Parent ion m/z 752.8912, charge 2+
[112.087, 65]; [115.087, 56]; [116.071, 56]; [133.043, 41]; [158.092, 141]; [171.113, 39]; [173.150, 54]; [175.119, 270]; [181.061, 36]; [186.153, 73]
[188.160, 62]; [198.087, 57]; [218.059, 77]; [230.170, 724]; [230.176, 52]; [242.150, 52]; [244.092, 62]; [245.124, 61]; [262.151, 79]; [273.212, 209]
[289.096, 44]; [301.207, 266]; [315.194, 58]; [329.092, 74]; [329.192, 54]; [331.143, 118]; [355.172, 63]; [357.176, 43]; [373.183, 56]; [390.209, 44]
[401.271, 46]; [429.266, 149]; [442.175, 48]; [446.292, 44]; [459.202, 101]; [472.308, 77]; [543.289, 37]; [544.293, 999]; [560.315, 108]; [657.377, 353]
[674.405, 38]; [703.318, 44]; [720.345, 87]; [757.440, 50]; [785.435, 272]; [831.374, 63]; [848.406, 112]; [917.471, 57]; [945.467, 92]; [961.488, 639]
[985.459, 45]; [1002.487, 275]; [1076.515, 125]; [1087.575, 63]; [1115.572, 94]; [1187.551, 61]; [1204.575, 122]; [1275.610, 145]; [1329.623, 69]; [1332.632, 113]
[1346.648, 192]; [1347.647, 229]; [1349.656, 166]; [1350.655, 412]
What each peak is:
y1+ 175.119
y2+ 262.151
y3+ 390.209
y5+ 560.315
y6+ 720.345
y7+ 848.406
y8+ 961.488
y9+ 1076.515
y10+ 1204.575
b1+ 301.207
b2+ 429.266
b3+ 544.293
b4+ 657.377
b5+ 785.435
b6+ 945.467
b7+ 1002.487
b8+ 1115.572
y1-NH3+ 158.092
y2-NH3+ 245.124
y3-NH3+ 373.183
y5-NH3+ 543.289
y6-NH3+ 703.318
y7-NH3+ 831.374
y10-NH3+ 1187.551
b7-NH3+ 985.459
a1+ 273.212
a2+ 401.271
a5+ 757.440
a6+ 917.471
a8+ 1087.575
internal GL 171.113
internal C[Carbamidomethyl]G 218.059
internal IQ 242.150
internal QD 244.092
internal QC[Carbamidomethyl] 289.096
internal C[Carbamidomethyl]GL 331.143
internal QDI 357.176
internal IQC[Carbamidomethyl]G 459.202
immonium R-NH3 112.087
immonium C(cam) 133.043
whole tag 230.170
Peptide: [TMT6plex]-AQDIQC[Carbamidomethyl]GLQSR - 0.99
Mods: a TMT 6/10/11-plex tag on the N-terminus and carbamidomethylation on C6
Chemical formula: C58[13C]4H106N19[15N]O21S
Monoisotopic mass: 1503.7667 Da
Mass error: +0.8 ppm
Explained intensity: 74%
Bonds covered: 10 of 10
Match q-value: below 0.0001

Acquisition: The sample derives from Homo sapiens. Proteins were subjected to digestion with trypsin. The instrument in this experiment was Q Exactive HF; ions were fragmented by HCD.